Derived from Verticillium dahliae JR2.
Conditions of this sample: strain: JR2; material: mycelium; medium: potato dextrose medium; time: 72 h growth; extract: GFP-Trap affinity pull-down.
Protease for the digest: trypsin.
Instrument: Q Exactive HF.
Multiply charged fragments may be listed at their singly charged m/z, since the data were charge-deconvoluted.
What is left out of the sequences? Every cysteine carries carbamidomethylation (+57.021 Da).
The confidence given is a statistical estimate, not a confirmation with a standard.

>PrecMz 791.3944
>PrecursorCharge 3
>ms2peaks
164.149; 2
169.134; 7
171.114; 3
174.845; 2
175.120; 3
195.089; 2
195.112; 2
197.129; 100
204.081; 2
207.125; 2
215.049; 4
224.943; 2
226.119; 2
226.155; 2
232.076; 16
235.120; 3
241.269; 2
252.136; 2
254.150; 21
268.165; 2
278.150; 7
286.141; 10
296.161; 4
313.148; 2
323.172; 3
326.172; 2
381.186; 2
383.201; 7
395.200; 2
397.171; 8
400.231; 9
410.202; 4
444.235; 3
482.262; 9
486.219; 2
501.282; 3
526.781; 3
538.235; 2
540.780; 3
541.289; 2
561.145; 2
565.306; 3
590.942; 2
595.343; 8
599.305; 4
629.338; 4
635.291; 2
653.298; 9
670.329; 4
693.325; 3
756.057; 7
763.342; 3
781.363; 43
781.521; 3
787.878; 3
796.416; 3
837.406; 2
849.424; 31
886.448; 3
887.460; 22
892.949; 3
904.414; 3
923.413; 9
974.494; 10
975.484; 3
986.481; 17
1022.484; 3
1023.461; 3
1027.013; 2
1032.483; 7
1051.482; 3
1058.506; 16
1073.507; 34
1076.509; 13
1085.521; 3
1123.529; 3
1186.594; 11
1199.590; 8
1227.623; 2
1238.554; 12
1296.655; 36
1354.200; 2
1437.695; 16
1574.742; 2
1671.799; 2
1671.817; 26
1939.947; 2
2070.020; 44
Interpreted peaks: 197.129 is y3++ +FVK, 254.150 is y4++ +N, 887.460 is y8+, 444.235 is y8++, 974.494 is y9+ +S, 1296.655 is y12+ +PPQ, 796.416 is y15++ +PPT, 381.186 is b4+, 653.298 is b7+ +GSQ, 781.363 is b8+ +Q, 1076.509 is b11+ +PPT, 1085.521 is y10-NH3+, 226.119 is b3-H2O+, 635.291 is b7-H2O+, 763.342 is b8-H2O+, 1058.506 is b11-H2O+, 195.089 is int HG, 195.112 is int PP, 278.150 is int PPT-H2O, 296.161 is int PPT, 313.148 is int PQS, 323.172 is int QPP, 410.202 is int PPQS
Shortlist:
- ATAHGSQQPPTPPQSPPADNFVK: 90%
Modifications: none
Calculated monoisotopic mass: 2371.1557 Da
Precursor neutral mass: 2371.161 Da
Termini: one end was not made by the enzyme
Stretches of unproven order: A1-H4, G5-Q7, P9-T11, P12-Q14, P16-D19, F21-K23